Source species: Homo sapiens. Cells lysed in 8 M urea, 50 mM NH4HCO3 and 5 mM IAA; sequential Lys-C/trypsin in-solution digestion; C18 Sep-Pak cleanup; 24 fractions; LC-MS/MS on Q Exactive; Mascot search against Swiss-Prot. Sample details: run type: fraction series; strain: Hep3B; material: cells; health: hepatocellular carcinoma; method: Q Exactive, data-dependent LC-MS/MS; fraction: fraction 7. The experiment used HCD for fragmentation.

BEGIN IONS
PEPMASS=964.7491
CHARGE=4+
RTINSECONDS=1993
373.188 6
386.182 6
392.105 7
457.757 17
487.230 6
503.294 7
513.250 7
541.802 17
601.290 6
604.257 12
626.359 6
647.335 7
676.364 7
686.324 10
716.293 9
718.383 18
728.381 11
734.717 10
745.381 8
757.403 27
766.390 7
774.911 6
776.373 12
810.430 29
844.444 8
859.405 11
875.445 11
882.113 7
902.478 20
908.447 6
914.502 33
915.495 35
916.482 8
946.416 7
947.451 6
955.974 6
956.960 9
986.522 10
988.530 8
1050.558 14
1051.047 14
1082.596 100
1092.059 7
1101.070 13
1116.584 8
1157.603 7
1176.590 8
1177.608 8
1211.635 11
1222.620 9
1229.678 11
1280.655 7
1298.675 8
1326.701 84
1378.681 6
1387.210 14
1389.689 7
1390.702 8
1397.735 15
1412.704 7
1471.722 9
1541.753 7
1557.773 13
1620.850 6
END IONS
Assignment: RVEIQMPKPAEAPTAPSPAQTLENSEPAPVSQLQSR as its M+1 isotope, probability 90%
Calculated mass: 3853.9633 Da; Intensity explained: 49%; Backbone bonds with an ion: 16 of 35; Protein: Septin-9 (SEPTIN9, Q9UHD8); Organism: Homo sapiens; Measured neutral mass: 3854.967 Da (M+1 peak); Order not shown by the fragments: R1-Q5, P7-T14, P16-S17, P18-A19, P27-A28, P29-V30, S31-Q32, L33-R36
Fragment matches:
- 373.188: y3-NH3
- 457.757: y8²⁺
- 503.294: y4
- 541.802: y10²⁺
- 626.359: b5
- 718.383: y6
- 757.403: b6
- 766.390: b14-NH3²⁺
- 774.911: b14²⁺
- 810.430: b15²⁺
- 882.113: b25³⁺
- 902.478: b17²⁺
- 914.502: y8
- 986.522: b19²⁺
- 1050.558: b20²⁺
- 1082.596: y10
- 1092.059: b21-H2O²⁺
- 1101.070: b21²⁺
- 1157.603: b22²⁺
- 1211.635: y11
- 1280.655: y12-H2O
- 1298.675: y12
- 1378.681: b26-NH3²⁺
- 1387.210: b26²⁺
- 1412.704: y13
- 1541.753: y14